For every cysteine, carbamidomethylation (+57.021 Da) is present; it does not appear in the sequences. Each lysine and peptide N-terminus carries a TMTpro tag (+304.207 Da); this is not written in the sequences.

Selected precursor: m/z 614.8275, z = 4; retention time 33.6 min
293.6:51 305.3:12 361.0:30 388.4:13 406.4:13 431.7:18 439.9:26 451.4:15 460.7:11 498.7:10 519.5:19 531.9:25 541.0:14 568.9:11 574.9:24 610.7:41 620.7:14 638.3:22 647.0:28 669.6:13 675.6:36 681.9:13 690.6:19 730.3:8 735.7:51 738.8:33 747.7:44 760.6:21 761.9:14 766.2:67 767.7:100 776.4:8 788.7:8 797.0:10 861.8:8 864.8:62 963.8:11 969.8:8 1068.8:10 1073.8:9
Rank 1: TLTDEVNSPDSDRRDK
Confidence in the match: secure
Calculated mass: 2455.2800 Da; Precursor mass error: +0.4 ppm; Cleavages seen: 10 of 15; Protein match: SWI/SNF complex subunit SMARCC2 (Smarcc2, Q6PDG5); Species: Mus musculus; Neutral mass: 2455.281 Da; Stretches of unproven order: S8-D10, S11-D12, R13-D15
Fragment ions: 406.4 (b1) | 439.9 (y4^2+) | 451.4 (y1) | 519.5 (b2) | 541.0 (y6^2+) | 610.7 (p-18^4+) | 620.7 (b3) | 647.0 (y8^2+ or y14^3+) | 669.6 (b15^3+) | 690.6 (y9^2+) | 735.7 (b4) | 747.7 (y10^2+) | 797.0 (y11^2+) | 861.8 (y12^2+ or y4-17) | 864.8 (b5) | 963.8 (b6) | 969.8 (y14^2+)

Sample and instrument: The biological source of the sample is Mus musculus. Conditions of this sample: material: cerebellum; tmt mix: wild type and Fmr1 knockout. Enzyme: trypsin. Setup: Orbitrap Eclipse, HCD. MS2 resolution: low (0.5 m/z tolerance).